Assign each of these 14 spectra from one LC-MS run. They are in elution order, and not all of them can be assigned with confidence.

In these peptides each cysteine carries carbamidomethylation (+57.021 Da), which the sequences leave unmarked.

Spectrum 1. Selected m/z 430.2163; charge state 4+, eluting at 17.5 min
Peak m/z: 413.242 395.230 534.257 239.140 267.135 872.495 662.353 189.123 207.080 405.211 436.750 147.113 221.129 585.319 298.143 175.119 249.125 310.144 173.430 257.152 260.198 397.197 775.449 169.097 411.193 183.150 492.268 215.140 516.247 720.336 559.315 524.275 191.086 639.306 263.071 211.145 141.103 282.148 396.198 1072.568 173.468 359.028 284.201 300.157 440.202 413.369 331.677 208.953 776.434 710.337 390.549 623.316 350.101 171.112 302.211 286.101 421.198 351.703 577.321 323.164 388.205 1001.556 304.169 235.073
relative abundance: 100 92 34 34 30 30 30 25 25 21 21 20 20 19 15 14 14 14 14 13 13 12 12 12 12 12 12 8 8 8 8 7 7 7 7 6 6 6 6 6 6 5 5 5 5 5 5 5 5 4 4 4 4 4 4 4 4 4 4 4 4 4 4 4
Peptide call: M[Oxidation]DSAKPAEPLKETER (confident)
Annotated peaks: 175.12 (y1) | 304.17 (y2) | 405.21 (y3) | 534.26 (y4) | 662.35 (y5) | 331.68 (y5 2+) | 775.45 (y6) | 872.50 (y7) | 436.75 (y7 2+) | 1072.57 (y9) | 585.32 (y10 2+) | 390.55 (y10 3+) | 524.28 (y14 3+) | 263.07 (b2) | 350.10 (b3) | 516.25 (y4-H2O) | 323.16 (y5-NH3 2+) | 492.27 (y8-H2O 2+) | 235.07 (a2) | 298.14 (int(PAE))

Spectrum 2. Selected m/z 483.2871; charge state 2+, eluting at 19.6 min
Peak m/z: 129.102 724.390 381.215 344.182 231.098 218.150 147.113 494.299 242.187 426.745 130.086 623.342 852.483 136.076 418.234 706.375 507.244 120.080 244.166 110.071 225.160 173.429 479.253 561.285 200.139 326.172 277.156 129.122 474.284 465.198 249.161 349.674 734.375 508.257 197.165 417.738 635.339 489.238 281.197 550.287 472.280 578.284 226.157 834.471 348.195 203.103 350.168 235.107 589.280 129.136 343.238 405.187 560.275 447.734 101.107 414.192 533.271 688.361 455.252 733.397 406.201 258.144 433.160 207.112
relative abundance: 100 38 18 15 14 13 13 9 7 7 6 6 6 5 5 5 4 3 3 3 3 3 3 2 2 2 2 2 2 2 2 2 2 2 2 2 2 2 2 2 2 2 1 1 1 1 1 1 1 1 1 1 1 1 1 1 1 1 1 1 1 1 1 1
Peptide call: LKTEIYAK (confident)
Annotated peaks: 147.11 (y1) | 218.15 (y2) | 381.22 (y3) | 494.30 (y4) | 623.34 (y5) | 724.39 (y6) | 852.48 (y7) | 426.75 (y7 2+) | 242.19 (b2) | 343.24 (b3) | 472.28 (b4) | 129.10 (y1-H2O) | 130.09 (y1-NH3) | 200.14 (y2-H2O) | 706.38 (y6-H2O) | 834.47 (y7-H2O) | 417.74 (y7-H2O 2+) | 418.23 (y7-NH3 2+) | 225.16 (b2-NH3) | 455.25 (b4-NH3) | 474.28 (parent-H2O 2+) | 203.10 (int(TE-CO)) | 207.11 (int(YA-CO)) | 231.10 (int(TE)) | 235.11 (int(YA)) | 249.16 (int(IY-CO)) | 277.16 (int(IY)) | 326.17 (int(TEI-H2O)) | 344.18 (int(TEI)) | 348.20 (int(IYA)) | 406.20 (int(EIY)) | 507.24 (int(TEIY)) | 101.11 (Imm-K) | 136.08 (Imm-Y)

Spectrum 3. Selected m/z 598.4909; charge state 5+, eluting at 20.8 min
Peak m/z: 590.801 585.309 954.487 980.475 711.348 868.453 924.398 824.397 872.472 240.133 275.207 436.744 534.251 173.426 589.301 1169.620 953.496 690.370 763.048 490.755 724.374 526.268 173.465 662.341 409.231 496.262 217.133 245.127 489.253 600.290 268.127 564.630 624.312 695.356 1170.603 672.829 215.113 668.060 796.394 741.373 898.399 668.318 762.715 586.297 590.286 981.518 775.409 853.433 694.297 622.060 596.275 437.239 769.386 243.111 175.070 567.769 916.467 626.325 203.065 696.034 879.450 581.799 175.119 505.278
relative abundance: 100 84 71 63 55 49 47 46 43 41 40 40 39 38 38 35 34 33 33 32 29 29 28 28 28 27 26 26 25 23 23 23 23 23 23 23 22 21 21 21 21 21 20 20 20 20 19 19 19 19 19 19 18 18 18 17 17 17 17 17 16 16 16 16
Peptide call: EGVDSNTDSPIRM[Oxidation]DSAKPAEPLKETER (probable)
Annotated peaks: 175.12 (y1) | 534.25 (y4) | 662.34 (y5) | 872.47 (y7) | 436.74 (y7 2+) | 1169.62 (y10) | 585.31 (y10 2+) | 695.36 (y18 3+) | 724.37 (y19 3+) | 762.72 (y20 3+) | 796.39 (y21 3+) | 268.13 (b3-H2O) | 763.05 (y20 3+ iso1)

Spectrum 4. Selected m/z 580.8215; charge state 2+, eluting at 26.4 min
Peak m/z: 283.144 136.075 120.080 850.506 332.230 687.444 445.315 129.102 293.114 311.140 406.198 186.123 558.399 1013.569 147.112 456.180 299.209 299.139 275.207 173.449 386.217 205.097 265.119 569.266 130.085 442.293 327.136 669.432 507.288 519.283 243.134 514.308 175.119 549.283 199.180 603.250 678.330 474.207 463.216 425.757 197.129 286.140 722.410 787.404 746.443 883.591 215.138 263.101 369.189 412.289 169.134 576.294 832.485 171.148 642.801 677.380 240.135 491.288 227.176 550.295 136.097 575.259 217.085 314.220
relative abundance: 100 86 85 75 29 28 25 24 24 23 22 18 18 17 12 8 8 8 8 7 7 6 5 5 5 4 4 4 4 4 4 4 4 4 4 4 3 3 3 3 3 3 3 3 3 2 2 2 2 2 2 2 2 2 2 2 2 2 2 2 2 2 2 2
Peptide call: FYYEIIGKK (confident)
Annotated peaks: 147.11 (y1) | 275.21 (y2) | 332.23 (y3) | 445.32 (y4) | 558.40 (y5) | 687.44 (y6) | 850.51 (y7) | 425.76 (y7 2+) | 1013.57 (y8) | 507.29 (y8 2+) | 311.14 (b2) | 474.21 (b3) | 603.25 (b4) | 129.10 (y1-H2O) | 130.09 (y1-NH3) | 314.22 (y3-H2O) | 669.43 (y6-H2O) | 283.14 (a2) | 186.12 (int(GK)) | 199.18 (int(II-CO)) | 215.14 (int(EI-CO)) | 227.18 (int(II)) | 243.13 (int(EI)) | 265.12 (int(YE-CO)) | 293.11 (int(YE)) | 299.14 (int(YY-CO)) | 299.21 (int(IGK)) | 327.14 (int(YY)) | 406.20 (int(YEI)) | 456.18 (int(YYE)) | 519.28 (int(YEII)) | 569.27 (int(YYEI)) | 120.08 (Imm-F) | 136.08 (Imm-Y)

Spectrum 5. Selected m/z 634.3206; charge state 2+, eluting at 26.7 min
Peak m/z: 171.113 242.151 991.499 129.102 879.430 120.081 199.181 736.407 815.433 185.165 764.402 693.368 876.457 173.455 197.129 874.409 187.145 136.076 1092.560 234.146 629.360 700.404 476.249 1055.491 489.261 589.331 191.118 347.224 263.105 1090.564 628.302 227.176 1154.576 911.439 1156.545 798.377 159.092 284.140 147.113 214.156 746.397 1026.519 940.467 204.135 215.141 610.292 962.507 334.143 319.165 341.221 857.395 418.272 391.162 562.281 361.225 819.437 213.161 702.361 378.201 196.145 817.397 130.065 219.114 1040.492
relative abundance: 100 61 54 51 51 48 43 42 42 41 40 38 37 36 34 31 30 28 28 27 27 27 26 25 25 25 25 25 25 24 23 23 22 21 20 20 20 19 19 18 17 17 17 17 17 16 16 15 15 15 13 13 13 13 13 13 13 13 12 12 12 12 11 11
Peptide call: IGAFDAGM[Oxidation]AALSK (confident)
Annotated peaks: 147.11 (y1) | 234.15 (y2) | 347.22 (y3) | 418.27 (y4) | 693.37 (y7) | 764.40 (y8) | 879.43 (y9) | 171.11 (b2) | 242.15 (b3) | 129.10 (y1-H2O) | 700.40 (y8-CH4SO) | 746.40 (y8-H2O) | 815.43 (y9-CH4SO) | 1090.56 (y12-CH4SO) | 214.16 (a3) | 334.14 (int(AFD)) | 391.16 (int(GAFD)) | 120.08 (Imm-F)

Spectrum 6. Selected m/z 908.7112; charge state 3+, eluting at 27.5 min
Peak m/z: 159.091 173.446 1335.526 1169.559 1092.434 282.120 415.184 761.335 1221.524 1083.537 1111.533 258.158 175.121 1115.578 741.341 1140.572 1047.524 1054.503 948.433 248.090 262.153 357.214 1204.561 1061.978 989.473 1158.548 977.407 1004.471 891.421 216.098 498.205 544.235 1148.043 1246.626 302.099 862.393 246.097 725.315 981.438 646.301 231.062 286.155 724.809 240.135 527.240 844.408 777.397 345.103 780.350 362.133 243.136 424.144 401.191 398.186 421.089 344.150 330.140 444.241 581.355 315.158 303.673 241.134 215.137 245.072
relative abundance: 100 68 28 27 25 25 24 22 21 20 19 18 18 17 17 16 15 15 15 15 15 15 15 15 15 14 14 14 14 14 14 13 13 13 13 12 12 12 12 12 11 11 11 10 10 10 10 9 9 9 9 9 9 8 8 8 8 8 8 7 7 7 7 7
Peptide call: KEVSSDDTDDENLEIDDAIEENND (probable)
Annotated peaks: 248.09 (y2) | 362.13 (y3) | 357.21 (b3) | 444.24 (b4) | 646.30 (b6) | 761.34 (b7) | 862.39 (b8) | 977.41 (b9) | 1092.43 (b10) | 1335.53 (b12) | 724.81 (b13 2+) | 231.06 (y2-NH3) | 345.10 (y3-NH3) | 240.14 (b2-H2O) | 302.10 (int(DDA)) | 415.18 (int(IDDA)) | 725.32 (b13 2+ iso1)

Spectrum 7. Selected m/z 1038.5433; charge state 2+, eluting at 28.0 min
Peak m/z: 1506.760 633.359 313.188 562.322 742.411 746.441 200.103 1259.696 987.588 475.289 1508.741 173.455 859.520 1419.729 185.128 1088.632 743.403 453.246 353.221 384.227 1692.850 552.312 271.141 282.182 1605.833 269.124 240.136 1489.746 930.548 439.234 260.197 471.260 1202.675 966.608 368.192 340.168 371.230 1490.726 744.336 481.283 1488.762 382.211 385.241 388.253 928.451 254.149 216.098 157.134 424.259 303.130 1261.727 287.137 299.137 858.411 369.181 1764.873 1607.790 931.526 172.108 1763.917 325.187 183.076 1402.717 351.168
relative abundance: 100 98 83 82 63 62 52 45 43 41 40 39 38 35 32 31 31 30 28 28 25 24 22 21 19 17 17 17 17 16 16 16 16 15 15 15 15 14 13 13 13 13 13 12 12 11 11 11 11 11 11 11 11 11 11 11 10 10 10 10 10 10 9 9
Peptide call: LAQASVSCGNTGALLASSQLK (possible); IAQASVSCGNTGALLASSQLK (possible)
Annotated peaks for the first candidate: 260.20 (y2) | 388.25 (y3) | 475.29 (y4) | 562.32 (y5) | 633.36 (y6) | 746.44 (y7) | 859.52 (y8) | 930.55 (y9) | 987.59 (y10) | 1088.63 (y11) | 1202.68 (y12) | 1259.70 (y13) | 1419.73 (y14) | 1506.76 (y15) | 1605.83 (y16) | 1692.85 (y17) | 1763.92 (y18) | 185.13 (b2) | 313.19 (b3) | 384.23 (b4) | 471.26 (b5) | 371.23 (y3-NH3) | 1402.72 (y14-NH3) | 1488.76 (y15-H2O) | 1489.75 (y15-NH3) | 453.25 (b5-H2O) | 552.31 (b6-H2O) | 157.13 (a2) | 172.11 (int(AQ-CO)) | 200.10 (int(AQ)) | 216.10 (int(NT)) | 269.12 (int(QAS-H2O)) | 271.14 (int(AQA)) | 287.14 (int(QAS)) | 303.13 (int(SSQ))

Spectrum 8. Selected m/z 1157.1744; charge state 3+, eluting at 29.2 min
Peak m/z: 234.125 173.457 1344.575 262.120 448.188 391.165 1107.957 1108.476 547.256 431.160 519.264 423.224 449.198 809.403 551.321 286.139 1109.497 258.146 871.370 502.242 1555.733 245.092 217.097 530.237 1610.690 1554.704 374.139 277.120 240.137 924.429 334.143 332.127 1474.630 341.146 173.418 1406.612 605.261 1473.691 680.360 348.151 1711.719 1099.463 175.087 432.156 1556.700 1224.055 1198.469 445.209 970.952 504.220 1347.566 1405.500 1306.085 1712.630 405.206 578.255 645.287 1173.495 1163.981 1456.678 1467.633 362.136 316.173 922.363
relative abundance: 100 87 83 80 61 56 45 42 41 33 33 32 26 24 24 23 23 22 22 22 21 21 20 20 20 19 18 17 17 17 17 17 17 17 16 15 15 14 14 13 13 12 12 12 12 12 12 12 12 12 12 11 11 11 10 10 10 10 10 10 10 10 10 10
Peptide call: NFEGVITTYTEPENYTHEPCYDEEKFEK (probable)
Annotated peaks: 423.22 (y3) | 551.32 (y4) | 680.36 (y5) | 809.40 (y6) | 405.21 (y6 2+) | 924.43 (y7) | 1344.58 (y10) | 1610.69 (y12) | 1711.72 (y13) | 1107.96 (y17 2+) | 262.12 (b2) | 391.17 (b3) | 448.19 (b4) | 547.26 (b5) | 258.15 (y2-H2O) | 1099.46 (y17-NH3 2+) | 1163.98 (y18-NH3 2+) | 245.09 (b2-NH3) | 374.14 (b3-NH3) | 431.16 (b4-NH3) | 1109.50 (b10-NH3) | 234.13 (a2) | 277.12 (int(FE)) | 286.14 (int(EGV)) | 341.15 (int(PEN)) | 605.26 (int(PENYT))

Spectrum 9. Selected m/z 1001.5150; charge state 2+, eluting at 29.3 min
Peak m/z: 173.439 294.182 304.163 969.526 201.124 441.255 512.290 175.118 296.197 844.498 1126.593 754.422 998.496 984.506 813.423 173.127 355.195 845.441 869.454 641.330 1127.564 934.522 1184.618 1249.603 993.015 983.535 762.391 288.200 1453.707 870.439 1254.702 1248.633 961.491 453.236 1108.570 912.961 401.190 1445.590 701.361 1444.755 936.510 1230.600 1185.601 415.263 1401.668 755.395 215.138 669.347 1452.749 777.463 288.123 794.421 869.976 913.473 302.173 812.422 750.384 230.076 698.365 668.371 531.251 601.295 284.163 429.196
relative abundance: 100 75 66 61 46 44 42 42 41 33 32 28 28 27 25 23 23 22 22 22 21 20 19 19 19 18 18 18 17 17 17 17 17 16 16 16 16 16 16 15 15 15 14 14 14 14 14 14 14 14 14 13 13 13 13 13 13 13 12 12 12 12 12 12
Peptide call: ISLTADM[Oxidation]KKEDIEAFFK (confident)
Annotated peaks: 294.18 (y2) | 441.26 (y3) | 512.29 (y4) | 641.33 (y5) | 754.42 (y6) | 869.45 (y7) | 998.50 (y8) | 1126.59 (y9) | 1254.70 (y10) | 701.36 (y11 2+) | 201.12 (b2) | 415.26 (b4) | 1248.63 (b11) | 1108.57 (y9-H2O) | 1452.75 (y12-CH4SO) | 296.20 (b3-H2O) | 1230.60 (b11-H2O) | 173.13 (a2) | 969.53 (parent-CH4SO 2+) | 993.02 (parent-NH3 2+) | 284.16 (int(SLT-H2O)) | 288.12 (int(TAD)) | 302.17 (int(SLT))

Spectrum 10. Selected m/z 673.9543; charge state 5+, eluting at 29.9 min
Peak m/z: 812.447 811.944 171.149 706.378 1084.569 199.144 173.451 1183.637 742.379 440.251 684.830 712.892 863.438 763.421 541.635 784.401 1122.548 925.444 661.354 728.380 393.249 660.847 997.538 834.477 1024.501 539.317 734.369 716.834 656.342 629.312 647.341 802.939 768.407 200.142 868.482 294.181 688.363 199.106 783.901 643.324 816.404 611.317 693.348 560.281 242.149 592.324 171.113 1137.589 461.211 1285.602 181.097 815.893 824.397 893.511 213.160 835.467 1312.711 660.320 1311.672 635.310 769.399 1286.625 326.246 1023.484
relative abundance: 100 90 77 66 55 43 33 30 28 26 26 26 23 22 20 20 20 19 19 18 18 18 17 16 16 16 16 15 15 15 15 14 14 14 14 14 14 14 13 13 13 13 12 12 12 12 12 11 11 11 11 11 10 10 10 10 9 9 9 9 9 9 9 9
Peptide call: VVSAKDSNKYEVYM[Oxidation]LPTLQVSYKPTDFVK (confident)
Annotated peaks: 393.25 (y3) | 706.38 (y6) | 834.48 (y7) | 997.54 (y8) | 1084.57 (y9) | 1183.64 (y10) | 592.32 (y10 2+) | 1311.67 (y11) | 656.34 (y11 2+) | 712.89 (y12 2+) | 763.42 (y13 2+) | 811.94 (y14 2+) | 541.64 (y14 3+) | 868.48 (y15 2+) | 1137.59 (y19 2+) | 199.14 (b2) | 611.32 (b11 2+) | 660.85 (b12 2+) | 742.38 (b13 2+) | 815.89 (b14 2+) | 728.38 (b19 3+) | 688.36 (y6-H2O) | 647.34 (y11-H2O 2+) | 802.94 (y14-H2O 2+) | 863.44 (b15-H2O 2+) | 171.15 (a2) | 171.11 (int(PT-CO)) | 181.10 (int(PT-H2O)) | 199.11 (int(PT)) | 200.14 (int(AK)) | 242.15 (int(LQ)) | 440.25 (int(PTLQ)) | 539.32 (int(PTLQV)) | 661.35 (b12 2+ iso1) | 812.45 (y14 2+ iso1)

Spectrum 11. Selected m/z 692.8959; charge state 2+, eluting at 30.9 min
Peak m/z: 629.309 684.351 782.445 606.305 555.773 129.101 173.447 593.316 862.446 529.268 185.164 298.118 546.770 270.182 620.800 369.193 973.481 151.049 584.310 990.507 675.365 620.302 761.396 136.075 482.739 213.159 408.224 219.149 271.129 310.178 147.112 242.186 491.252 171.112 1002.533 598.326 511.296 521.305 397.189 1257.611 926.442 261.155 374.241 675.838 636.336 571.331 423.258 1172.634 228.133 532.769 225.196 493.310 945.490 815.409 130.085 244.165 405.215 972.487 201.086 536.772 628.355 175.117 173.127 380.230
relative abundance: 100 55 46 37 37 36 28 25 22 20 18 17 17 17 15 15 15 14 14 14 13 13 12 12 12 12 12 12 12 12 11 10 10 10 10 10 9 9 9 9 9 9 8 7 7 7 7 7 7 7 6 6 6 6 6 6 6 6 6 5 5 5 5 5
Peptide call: VLGLGYPGGPVIDK (confident)
Annotated peaks: 147.11 (y1) | 628.36 (y6) | 782.45 (y8) | 945.49 (y9) | 1002.53 (y10) | 1172.63 (y12) | 213.16 (b2) | 270.18 (b3) | 129.10 (y1-H2O) | 130.09 (y1-NH3) | 185.16 (a2) | 242.19 (a3) | 136.08 (Imm-Y)

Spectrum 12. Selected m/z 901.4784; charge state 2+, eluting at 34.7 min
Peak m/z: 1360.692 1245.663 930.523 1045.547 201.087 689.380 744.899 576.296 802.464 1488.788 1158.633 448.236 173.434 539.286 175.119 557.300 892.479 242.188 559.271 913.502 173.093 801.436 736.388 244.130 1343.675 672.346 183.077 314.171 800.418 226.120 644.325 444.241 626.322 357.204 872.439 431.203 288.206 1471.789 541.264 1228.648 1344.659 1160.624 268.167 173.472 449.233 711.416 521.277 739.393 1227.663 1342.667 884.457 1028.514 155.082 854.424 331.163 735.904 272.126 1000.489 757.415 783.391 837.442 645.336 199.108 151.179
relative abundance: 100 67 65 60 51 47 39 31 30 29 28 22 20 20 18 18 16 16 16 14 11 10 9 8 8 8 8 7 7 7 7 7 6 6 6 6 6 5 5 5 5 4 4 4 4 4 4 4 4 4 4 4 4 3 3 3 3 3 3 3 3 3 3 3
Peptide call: EAIKDSLDQILQCIR (confident)
Annotated peaks: 175.12 (y1) | 288.21 (y2) | 448.24 (y3) | 576.30 (y4) | 689.38 (y5) | 802.46 (y6) | 930.52 (y7) | 1045.55 (y8) | 1158.63 (y9) | 1245.66 (y10) | 1360.69 (y11) | 1488.79 (y12) | 744.90 (y12 2+) | 801.44 (y13 2+) | 201.09 (b2) | 314.17 (b3) | 557.30 (b5) | 644.33 (b6) | 757.42 (b7) | 872.44 (b8) | 1000.49 (b9) | 431.20 (y3-NH3) | 559.27 (y4-NH3) | 672.35 (y5-NH3) | 913.50 (y7-NH3) | 1028.51 (y8-NH3) | 1227.66 (y10-H2O) | 1228.65 (y10-NH3) | 1342.67 (y11-H2O) | 1343.68 (y11-NH3) | 736.39 (y12-NH3 2+) | 183.08 (b2-H2O) | 539.29 (b5-H2O) | 626.32 (b6-H2O) | 739.39 (b7-H2O) | 854.42 (b8-H2O) | 173.09 (a2) | 892.48 (parent-H2O 2+) | 242.19 (int(IK)) | 244.13 (int(KD)) | 331.16 (int(KDS))

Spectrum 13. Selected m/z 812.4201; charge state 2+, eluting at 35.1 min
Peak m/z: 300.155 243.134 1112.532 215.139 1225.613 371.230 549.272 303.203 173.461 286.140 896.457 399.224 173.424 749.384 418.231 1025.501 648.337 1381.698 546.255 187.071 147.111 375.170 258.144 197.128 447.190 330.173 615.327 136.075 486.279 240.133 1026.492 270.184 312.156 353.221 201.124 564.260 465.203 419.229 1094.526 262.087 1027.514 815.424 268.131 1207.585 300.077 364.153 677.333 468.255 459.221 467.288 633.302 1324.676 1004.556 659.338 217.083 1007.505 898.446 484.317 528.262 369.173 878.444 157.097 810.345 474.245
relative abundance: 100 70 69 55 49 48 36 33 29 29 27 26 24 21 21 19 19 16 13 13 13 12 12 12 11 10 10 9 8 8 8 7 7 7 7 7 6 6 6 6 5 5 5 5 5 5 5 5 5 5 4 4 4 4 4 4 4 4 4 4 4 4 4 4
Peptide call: IEGVLSEFTVMDGVK (confident)
Annotated peaks: 147.11 (y1) | 303.20 (y3) | 418.23 (y4) | 549.27 (y5) | 648.34 (y6) | 749.38 (y7) | 896.46 (y8) | 1025.50 (y9) | 1112.53 (y10) | 1225.61 (y11) | 1324.68 (y12) | 1381.70 (y13) | 243.13 (b2) | 300.16 (b3) | 399.22 (b4) | 878.44 (y8-H2O) | 1094.53 (y10-H2O) | 1207.59 (y11-H2O) | 215.14 (a2) | 371.23 (a4) | 157.10 (int(GV)) | 187.07 (int(EG)) | 201.12 (int(LS)) | 217.08 (int(SE)) | 268.13 (int(EGV-H2O)) | 270.18 (int(GVL)) | 286.14 (int(EGV)) | 447.19 (int(TVMD))

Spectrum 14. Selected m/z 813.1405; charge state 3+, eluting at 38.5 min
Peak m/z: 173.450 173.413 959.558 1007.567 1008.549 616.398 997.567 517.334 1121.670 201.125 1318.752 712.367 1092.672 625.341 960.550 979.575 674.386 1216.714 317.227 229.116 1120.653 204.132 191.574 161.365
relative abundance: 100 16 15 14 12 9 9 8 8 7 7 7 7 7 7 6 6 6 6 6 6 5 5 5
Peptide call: LDGAAQRVPVITGSITELVTVLGK (probable)
Annotated peaks: 204.13 (y2) | 517.33 (y5) | 616.40 (y6) | 959.56 (y9) | 1216.71 (y12) | 229.12 (b2) | 712.37 (b7) | 1007.57 (b10) | 1120.65 (b11) | 201.13 (a2)

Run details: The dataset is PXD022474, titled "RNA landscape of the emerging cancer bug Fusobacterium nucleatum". Derived from Fusobacterium nucleatum subsp. nucleatum ATCC 23726. The sample: strain: ATCC 23726. Protein cleavage by trypsin. Fragmentation was carried out by HCD, with Orbitrap Fusion as the instrument.